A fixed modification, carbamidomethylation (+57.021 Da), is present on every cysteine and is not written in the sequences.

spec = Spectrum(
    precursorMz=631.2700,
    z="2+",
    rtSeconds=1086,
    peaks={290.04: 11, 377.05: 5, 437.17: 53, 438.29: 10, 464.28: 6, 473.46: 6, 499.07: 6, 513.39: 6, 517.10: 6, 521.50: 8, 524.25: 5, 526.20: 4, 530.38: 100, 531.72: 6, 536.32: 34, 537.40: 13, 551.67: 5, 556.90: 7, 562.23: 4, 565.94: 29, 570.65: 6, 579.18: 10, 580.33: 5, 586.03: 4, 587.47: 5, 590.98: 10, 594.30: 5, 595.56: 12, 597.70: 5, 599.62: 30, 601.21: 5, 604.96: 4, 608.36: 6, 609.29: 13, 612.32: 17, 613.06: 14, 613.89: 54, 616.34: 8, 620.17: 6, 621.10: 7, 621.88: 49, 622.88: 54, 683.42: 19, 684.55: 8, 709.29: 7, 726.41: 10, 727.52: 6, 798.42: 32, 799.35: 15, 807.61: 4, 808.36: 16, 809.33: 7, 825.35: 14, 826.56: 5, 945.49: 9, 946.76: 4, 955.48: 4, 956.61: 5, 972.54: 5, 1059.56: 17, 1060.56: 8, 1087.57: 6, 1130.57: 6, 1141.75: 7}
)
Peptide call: MANM[Oxidation]DFVFDR
P(correct): 99%
Could also be: none in contention
Modified residues: oxidation on M4
Monoisotopic mass: 1260.5267 Da
Error: -1.0 ppm
Intensity explained: 60%
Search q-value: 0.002
Stretches of unproven order: none
Fragment matches:
m/z 290.04: y2
m/z 437.17: y3
m/z 536.32: y4
m/z 683.42: y5
m/z 798.42: y6
m/z 945.49: y7
m/z 1059.56: y8
m/z 530.38: y8²⁺
m/z 1130.57: y9
m/z 565.94: y9²⁺
m/z 464.28: b4
m/z 579.18: b5
m/z 726.41: b6
m/z 825.35: b7
m/z 972.54: b8
m/z 1087.57: b9
m/z 521.50: y8-H2O²⁺
m/z 562.23: b5-NH3
m/z 709.29: b6-NH3
m/z 808.36: b7-NH3
m/z 955.48: b8-NH3
m/z 621.88: prec-H2O²⁺
m/z 438.29: y3 isotope
m/z 537.40: y4 isotope
m/z 580.33: b5 isotope
m/z 684.55: y5 isotope
m/z 799.35: y6 isotope
m/z 809.33: b7-NH3 isotope
m/z 1060.56: y8 isotope

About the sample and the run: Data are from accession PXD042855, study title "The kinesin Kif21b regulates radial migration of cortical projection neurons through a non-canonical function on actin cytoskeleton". The sample analysed here came from Mus musculus. Conditions of this sample: material: brain cortex; time: embryonic day 18. The protease used was trypsin. MS instrument: Orbitrap Exploris 480 | fragmentation: CID. MS2 resolution: low (0.5 m/z tolerance).